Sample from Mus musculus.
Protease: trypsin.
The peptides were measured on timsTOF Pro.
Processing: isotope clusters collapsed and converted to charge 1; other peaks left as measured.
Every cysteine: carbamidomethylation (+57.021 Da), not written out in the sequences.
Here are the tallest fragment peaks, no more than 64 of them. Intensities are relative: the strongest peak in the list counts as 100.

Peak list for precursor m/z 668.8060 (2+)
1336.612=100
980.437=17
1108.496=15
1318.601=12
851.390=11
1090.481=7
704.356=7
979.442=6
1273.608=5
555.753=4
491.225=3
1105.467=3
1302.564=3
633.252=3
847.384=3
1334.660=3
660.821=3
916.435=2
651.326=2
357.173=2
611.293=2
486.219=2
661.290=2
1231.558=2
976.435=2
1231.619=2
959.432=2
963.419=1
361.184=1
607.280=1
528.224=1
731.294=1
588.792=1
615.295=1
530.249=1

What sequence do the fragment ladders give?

The precursor sits at m/z 668.8060 with charge 2+, so the neutral mass is 1335.597 Da.

y ions in order from the C-terminus, measured from water plus a proton (19.018):
y? 361.184: +342.166 = a gap that fits R + W (order open)
y? 704.356: +343.172 = a stretch that the mass alone does not identify
y? 851.390: +147.034 = M(+15.99)
y? 980.437: +129.047 = E
y? 1108.496: +128.059 = Q
Spacing between the final y ion and MH+: 228.11 = a gap that fits D + L/I, or E + V, or M + P (order open)

b-ion ladder, read starting at the N-terminus, from a single proton (1.007):
b? 357.173: +356.166 = a stretch that the mass alone does not identify
b? 486.219: +129.046 = E
b? 633.252: +147.033 = M(+15.99)
b? 847.384: +214.132 = a gap that fits L/I + T (order open)
b? 976.435: +129.051 = E
b? 1105.467: +129.032 = E
Interval from the last b ion to the full peptide (MH+ less H2O): 213.13 = a gap that fits G + R, or N + V (order open)

These steps get as far as <228.11>QEM[Oxidation]<214.132>EE<213.13>, leaving the gaps open.

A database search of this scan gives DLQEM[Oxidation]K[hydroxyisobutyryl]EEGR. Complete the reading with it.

The gap of 228.11 is DL, calculated 228.111.
The gap of 214.132 is K[hydroxyisobutyryl], calculated 214.132.
The gap of 213.13 is GR, calculated 213.123.
The whole peptide comes to 1335.598 Da, against 1335.597 measured.

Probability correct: 0.90
Fragment ions: b3 at 357.173 | y3 at 361.184 | b4 at 486.219 | y9++ at 611.293 | b5 at 633.252 | y5 at 704.356 | b6 at 847.384 | y6 at 851.390 | y7-CH4SO at 916.435 | y7-NH3 at 963.419 | b7 at 976.435 | y7 at 980.437 | y8-H2O at 1090.481 | b8 at 1105.467 | y8 at 1108.496